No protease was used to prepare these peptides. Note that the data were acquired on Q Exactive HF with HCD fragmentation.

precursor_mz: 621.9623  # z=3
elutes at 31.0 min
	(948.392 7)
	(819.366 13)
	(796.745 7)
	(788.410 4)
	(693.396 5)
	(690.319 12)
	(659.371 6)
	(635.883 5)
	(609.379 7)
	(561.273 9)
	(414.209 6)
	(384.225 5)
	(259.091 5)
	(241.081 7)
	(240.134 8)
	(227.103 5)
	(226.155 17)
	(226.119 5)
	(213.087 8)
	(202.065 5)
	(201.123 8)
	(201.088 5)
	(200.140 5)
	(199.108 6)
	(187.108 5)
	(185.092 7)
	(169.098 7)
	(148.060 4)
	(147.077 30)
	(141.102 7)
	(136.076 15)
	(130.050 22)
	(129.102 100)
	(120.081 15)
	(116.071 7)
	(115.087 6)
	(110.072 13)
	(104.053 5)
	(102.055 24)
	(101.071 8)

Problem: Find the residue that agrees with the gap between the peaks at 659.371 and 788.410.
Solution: It works out to 129.039, which fits glutamate (E) (residue mass 129.043).

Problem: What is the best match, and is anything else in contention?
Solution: REQFEEEQEAKAELQ - 99%

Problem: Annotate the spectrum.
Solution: Imm-Q = 101.071, Imm-E = 102.055, Imm-F = 120.081, y1-NH3 = 130.050, y1 = 147.077, b3 = 414.209, b4 = 561.273, y6 = 659.371, b5 = 690.319, y7 = 788.410, b6 = 819.366, b7 = 948.392

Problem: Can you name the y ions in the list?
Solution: y1, y6 and y7.

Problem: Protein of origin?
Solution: Fast skeletal muscle myosin heavy chain isoform 2 (G0YU49), residues 1347 to 1361; number of other genes with the same peptide: 3.